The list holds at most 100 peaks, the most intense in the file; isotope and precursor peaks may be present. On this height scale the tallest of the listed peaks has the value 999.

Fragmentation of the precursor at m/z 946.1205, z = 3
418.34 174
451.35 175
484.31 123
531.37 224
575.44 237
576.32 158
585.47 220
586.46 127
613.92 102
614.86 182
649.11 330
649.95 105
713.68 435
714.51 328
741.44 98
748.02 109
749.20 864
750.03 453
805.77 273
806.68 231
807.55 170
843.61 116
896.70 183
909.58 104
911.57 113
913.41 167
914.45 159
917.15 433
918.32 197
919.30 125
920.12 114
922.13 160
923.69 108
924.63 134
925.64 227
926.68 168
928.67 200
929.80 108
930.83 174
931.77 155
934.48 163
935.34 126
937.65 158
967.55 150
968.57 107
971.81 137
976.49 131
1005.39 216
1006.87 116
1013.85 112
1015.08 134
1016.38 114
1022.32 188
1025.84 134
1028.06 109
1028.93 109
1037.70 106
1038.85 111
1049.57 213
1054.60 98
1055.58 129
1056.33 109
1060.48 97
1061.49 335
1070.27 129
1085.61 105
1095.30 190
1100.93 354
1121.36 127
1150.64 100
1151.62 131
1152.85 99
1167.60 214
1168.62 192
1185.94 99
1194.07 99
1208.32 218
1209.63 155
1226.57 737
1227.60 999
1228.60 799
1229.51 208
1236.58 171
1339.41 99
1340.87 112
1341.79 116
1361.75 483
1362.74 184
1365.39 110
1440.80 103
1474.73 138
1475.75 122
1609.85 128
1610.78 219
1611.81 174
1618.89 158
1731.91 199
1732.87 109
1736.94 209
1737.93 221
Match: [+304.2071]-Q[+0.9840]EEFESIEEALPDTDVLYM[+15.9949]TR
ID confidence: 0.45
Also possible: [+304.2071]-QEEFESIEEALPDTDVLYM[+15.9949]TR isolated at M+1 (prob. 0.25)
A deamidated peptide is hard to tell from a heavier isotope of the unmodified one.
Neutral mass: 2835.340 Da
Fragment annotation for the first candidate: y7 913.41, y10 1226.57, y10^2 613.92, b6 1055.58, b10^2 749.20, b11 1610.78, b7-H2O 1150.64, b11 iso1 1611.81

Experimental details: This one is from Homo sapiens. Experimental condition: strain: HEK293T; material: cultured cells; extract: AHA-labelled newly synthesized proteins, streptavidin enrichment. The protease here was trypsin. Fragment spectra were generated by CID and measured on Orbitrap Fusion Lumos. Expect fragment mass errors of up to 0.5 m/z.